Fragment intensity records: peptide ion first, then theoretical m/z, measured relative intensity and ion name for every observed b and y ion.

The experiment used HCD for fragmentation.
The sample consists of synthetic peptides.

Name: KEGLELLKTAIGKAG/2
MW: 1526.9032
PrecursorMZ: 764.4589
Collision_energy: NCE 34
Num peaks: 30
147.076 44 y2
258.145 266 b2
275.171 444 y3
315.166 111 b3
332.193 800 y4
428.250 178 b4
445.277 200 y5
516.314 133 y6
557.293 266 b5
598.866 67 b11 2+
617.362 200 y7
627.377 111 b12 2+
635.890 155 y13 2+
670.377 333 b6
691.424 999 b13 2+
700.411 111 y14 2+
726.943 822 b14 2+
745.457 378 y8
783.461 622 b7
858.541 266 y9
911.556 200 b8
971.625 178 y10
1012.604 67 b9
1083.641 289 b10
1100.667 155 y11
1196.725 400 b11
1213.751 44 y12
1253.746 222 b12
1270.773 222 y13
1399.816 89 y14

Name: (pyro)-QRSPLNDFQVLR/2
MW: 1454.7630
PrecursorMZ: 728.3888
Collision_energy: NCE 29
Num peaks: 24
175.119 480 y1
268.140 509 b2
288.203 90 y2
355.172 310 b3
387.271 80 y3
397.693 30 b7 2+
471.227 30 b8 2+
515.330 60 y4
535.257 40 b9 2+
551.306 170 y9 2+
565.309 40 b5
584.791 30 b10 2+
594.822 60 y10 2+
662.398 999 y5
679.352 60 b6
777.425 120 y6
794.379 829 b7
891.468 110 y7
941.448 50 b8
1069.506 90 b9
1101.605 200 y9
1168.575 90 b10
1188.637 210 y10
1281.659 150 b11

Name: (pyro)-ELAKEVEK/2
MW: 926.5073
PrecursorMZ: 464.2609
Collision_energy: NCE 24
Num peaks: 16
147.113 999 y1
225.123 50 b2
276.155 290 y2
277.153 30 b5 2+
296.160 30 b3
316.684 140 y5 2+
352.203 310 y6 2+
375.224 260 y3
408.745 20 y7 2+
424.255 120 b4
504.266 450 y4
553.298 300 b5
632.361 140 y5
652.366 380 b6
703.398 90 y6
781.409 689 b7

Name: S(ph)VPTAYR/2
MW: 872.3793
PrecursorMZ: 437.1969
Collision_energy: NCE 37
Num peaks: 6
175.119 210 y1
304.164 440 y5 2+
338.182 70 y2
409.219 380 y3
510.267 999 y4
607.320 969 y5

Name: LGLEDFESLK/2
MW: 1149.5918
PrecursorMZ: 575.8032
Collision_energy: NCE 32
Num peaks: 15
147.113 100 y1
171.113 310 b2
260.197 70 y2
284.197 110 b3
347.229 250 y3
413.239 30 b4
476.271 120 y4
490.750 50 y8 2+
528.266 20 b5
623.340 290 y5
738.367 639 y6
867.409 879 y7
891.409 20 b8
980.494 290 y8
1037.515 999 y9

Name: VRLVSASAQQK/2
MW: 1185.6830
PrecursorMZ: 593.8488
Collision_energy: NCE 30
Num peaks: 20
147.113 276 y1
256.177 79 b2
275.171 342 y2
357.219 53 b7 2+
392.737 105 b8 2+
403.230 53 y3
456.767 131 b9 2+
468.329 210 b4
474.267 66 y4
520.796 131 b10 2+
561.299 131 y5
626.398 197 b6
632.336 39 y6
713.430 315 b7
719.368 158 y7
784.468 539 b8
818.437 66 y8
912.526 999 b9
931.521 145 y9
1040.585 408 b10

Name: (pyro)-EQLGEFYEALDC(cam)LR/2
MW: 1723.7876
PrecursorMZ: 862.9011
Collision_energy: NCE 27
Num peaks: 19
175.119 190 y1
240.098 210 b2
288.203 100 y2
353.182 689 b3
410.203 490 b4
448.234 260 y3
539.246 809 b5
563.261 639 y4
676.345 400 y5
686.314 380 b6
743.356 80 y12 2+
747.382 649 y6
849.378 110 b7
876.424 759 y7
978.420 80 b8
1039.488 999 y8
1186.556 879 y9
1315.599 130 y10
1372.620 160 y11

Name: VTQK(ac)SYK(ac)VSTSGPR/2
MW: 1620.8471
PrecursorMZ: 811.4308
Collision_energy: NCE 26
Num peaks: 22
175.119 20 y1
201.123 30 b2
272.172 50 y2
329.193 130 y3
416.225 130 y4
499.287 300 b4
517.273 140 y5
562.291 20 y10 2+
586.320 70 b5
604.305 749 y6
647.344 150 y11 2+
703.373 420 y7
711.373 310 y12 2+
749.383 20 b6
761.897 150 y13 2+
873.479 390 y8
919.488 140 b7
1018.557 90 b8
1036.542 470 y9
1123.574 999 y10
1293.680 460 y11
1421.738 60 y12

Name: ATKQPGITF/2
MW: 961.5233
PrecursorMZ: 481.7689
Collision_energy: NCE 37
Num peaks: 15
166.086 999 y1
173.092 140 b2
267.134 779 y2
292.164 40 b6 2+
301.187 80 b3
399.229 10 b8 2+
429.246 340 b4
437.239 20 y4
526.298 20 b5
534.292 340 y5
583.320 160 b6
662.351 30 y6
696.404 120 b7
790.446 80 y7
891.493 10 y8